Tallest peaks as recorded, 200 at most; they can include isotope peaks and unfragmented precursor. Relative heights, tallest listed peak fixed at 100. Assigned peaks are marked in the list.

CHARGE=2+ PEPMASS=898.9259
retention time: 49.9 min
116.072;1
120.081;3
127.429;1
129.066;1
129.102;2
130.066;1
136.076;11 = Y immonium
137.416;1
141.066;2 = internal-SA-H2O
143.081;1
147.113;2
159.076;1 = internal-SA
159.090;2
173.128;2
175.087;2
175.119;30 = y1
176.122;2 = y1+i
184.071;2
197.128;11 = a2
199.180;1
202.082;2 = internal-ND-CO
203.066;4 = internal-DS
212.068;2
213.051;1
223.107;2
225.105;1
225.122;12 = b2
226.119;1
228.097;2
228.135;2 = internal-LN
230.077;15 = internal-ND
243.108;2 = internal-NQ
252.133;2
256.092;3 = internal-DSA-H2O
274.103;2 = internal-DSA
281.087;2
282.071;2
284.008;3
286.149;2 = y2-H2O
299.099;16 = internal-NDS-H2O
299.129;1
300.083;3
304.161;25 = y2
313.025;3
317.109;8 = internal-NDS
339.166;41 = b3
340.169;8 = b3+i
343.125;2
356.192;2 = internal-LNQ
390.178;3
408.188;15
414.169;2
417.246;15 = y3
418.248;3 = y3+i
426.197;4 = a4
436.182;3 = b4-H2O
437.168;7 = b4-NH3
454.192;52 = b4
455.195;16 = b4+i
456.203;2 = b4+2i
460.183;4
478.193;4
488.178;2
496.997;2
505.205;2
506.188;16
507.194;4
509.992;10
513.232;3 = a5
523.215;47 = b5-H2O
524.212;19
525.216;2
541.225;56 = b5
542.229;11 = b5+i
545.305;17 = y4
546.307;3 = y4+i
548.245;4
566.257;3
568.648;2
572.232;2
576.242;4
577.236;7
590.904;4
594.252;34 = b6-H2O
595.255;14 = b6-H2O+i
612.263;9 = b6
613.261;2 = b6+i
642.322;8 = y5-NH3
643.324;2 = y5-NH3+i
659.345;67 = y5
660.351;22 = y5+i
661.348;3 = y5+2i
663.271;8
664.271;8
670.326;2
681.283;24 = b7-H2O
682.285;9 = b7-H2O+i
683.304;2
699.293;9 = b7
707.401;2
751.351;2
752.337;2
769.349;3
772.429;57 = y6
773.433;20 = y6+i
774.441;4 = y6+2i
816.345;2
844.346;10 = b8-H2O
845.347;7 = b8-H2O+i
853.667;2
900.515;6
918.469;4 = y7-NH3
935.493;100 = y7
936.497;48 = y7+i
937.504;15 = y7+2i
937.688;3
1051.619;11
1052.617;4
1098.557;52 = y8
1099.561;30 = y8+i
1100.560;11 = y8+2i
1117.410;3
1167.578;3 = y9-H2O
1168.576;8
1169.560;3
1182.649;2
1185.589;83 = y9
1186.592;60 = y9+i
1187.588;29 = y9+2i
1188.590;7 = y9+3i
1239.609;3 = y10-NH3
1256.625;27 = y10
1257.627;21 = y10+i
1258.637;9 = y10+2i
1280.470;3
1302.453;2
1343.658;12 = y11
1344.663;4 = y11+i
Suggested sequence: (-17.03)-QLNDSASYYLNQLER (confident)
Modified residues: cyclisation to pyroglutamate on the N-terminus
Molecular formula: C78H117N21O28
Explained intensity: 84%
Organism: Homo sapiens

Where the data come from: Organism(s): Homo sapiens. These are HCD spectra.